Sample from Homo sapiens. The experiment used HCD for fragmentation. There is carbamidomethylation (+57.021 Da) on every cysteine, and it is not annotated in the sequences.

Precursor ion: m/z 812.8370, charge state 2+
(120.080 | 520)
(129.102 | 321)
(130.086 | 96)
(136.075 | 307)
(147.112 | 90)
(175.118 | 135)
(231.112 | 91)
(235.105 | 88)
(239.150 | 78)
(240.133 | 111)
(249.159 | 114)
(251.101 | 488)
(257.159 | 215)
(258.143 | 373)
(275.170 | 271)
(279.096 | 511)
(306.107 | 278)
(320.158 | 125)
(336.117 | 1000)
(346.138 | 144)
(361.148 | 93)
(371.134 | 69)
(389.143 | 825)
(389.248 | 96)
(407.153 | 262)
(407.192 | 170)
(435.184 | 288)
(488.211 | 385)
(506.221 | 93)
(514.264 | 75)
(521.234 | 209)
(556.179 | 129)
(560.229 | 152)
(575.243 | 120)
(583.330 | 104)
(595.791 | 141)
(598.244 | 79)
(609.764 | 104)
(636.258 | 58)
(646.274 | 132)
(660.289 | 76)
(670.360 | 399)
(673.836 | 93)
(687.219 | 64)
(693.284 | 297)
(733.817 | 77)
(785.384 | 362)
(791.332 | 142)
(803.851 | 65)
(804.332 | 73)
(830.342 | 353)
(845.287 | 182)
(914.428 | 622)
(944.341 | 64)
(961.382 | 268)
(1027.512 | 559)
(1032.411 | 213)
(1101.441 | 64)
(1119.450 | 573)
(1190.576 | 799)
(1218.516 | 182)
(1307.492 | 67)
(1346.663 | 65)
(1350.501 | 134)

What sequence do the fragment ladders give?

The neutral mass calculated from the precursor m/z 812.8370 and charge 2+ is 1623.659 Da.

Start at 19.018 (water plus a proton) and follow the y series from the C-terminus:
y1 147.112: +128.094 = K
y2 275.170: +128.058 = Q
y4 521.234: +246.064 = a gap that may be D + M (this step gives no order)
y5 636.258: +115.024 = D
y6 693.284: +57.026 = G
y7 830.342: +137.058 = H
y8 961.382: +131.040 = M
y9 1032.411: +71.029 = A
y10 1119.450: +87.039 = S
y11 1218.516: +99.066 = V
Whole peptide (MH+) minus the last y ion: 406.15 = an unread stretch

From a start of one proton (1.007), the b ions read from the N-terminal end:
b(n) 306.107: +305.100 = an unread stretch
b(n) 407.153: +101.046 = T
b(n) 506.221: +99.068 = V
b(n) 1350.501: +844.280 = an unread stretch
Remaining mass between the last b ion and MH+ - H2O: 256.16 = a gap that may be K + Q (this step gives no order)

What the steps support is [gap 305.100]TVSAMHGD[gap 246.064]QK; they leave the rest open.

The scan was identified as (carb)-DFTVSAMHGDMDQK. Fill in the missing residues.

The gap of 305.100 is (carb)-DF, calculated 305.101.
The gap of 246.064 is MD, calculated 246.067.
Peptide mass: 1623.666 Da (calculated).

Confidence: 99%
Interpreted peaks:
* 389.143 = b3-H2O+
* 1119.450 = y10+
* 120.080 = immonium F
* 488.211 = b4-H2O+
* 258.143 = y2-NH3+
* 830.342 = y7+
* 129.102 = y1-H2O+
* 693.284 = y6+
* 306.107 = b2+
* 275.170 = y2+
* 961.382 = y8+
* 407.153 = b3+
* 257.159 = y2-H2O+
* 1032.411 = y9+
* 521.234 = y4+
* 1218.516 = y11+
* 560.229 = y10++
* 1350.501 = b12+
* 646.274 = b6-H2O+
* 575.243 = b5-H2O+
* 609.764 = y11++
* 130.086 = y1-NH3+
* 506.221 = b4+
* 147.112 = y1+
* 733.817 = y13++
* 660.289 = y12++
* 1101.441 = y10-H2O+
* 636.258 = y5+